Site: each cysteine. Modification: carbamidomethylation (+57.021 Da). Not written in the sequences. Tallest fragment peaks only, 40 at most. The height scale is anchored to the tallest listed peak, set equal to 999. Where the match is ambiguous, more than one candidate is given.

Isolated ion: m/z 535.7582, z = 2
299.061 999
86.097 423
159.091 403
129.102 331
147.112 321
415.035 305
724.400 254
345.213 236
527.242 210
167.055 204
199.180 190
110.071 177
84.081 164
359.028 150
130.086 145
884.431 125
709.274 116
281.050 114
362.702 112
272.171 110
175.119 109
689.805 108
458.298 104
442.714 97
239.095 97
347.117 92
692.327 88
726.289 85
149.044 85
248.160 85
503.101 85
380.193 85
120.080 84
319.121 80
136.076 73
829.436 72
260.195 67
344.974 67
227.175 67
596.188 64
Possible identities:
- WCHELPTK, 0.99
Mods: only the fixed ones
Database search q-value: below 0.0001
Protein match: Uncharacterized protein (A0A7M7TCT7)
Residues: 740-747
Organism: Nasonia vitripennis
Identified fragments:
299.061 999 <none>
86.097 423 <L/I immonium>
159.091 403 <W immonium>
129.102 331 <y(1)-18>
147.112 321 <y(1)>
415.035 305 <none>
724.400 254 <y(6)>
345.213 236 <y(3)>
527.242 210 <prec-17^2+>
167.055 204 <none>
199.180 190 <none>
110.071 177 <H immonium>
84.081 164 <K-17 immonium>
359.028 150 <none>
130.086 145 <y(1)-17>
884.431 125 <y(7)>
709.274 116 <none>
281.050 114 <none>
362.702 112 <y(6)^2+>
272.171 110 <none>
175.119 109 <none>
689.805 108 <none>
458.298 104 <y(4)>
442.714 97 <y(7)^2+>
239.095 97 <none>
347.117 92 <b(2)>
692.327 88 <none>
726.289 85 <none>
149.044 85 <none>
248.160 85 <y(2)>
503.101 85 <none>
380.193 85 <internal HEL>
120.080 84 <none>
319.121 80 <a(2)>
136.076 73 <none>
829.436 72 <none>
260.195 67 <none>
344.974 67 <none>
227.175 67 <none>
596.188 64 <none>

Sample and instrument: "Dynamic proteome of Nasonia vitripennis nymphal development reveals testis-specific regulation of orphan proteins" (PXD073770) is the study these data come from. Sample from Nasonia vitripennis. Protease for the digest: trypsin. Acquired on Q Exactive HF.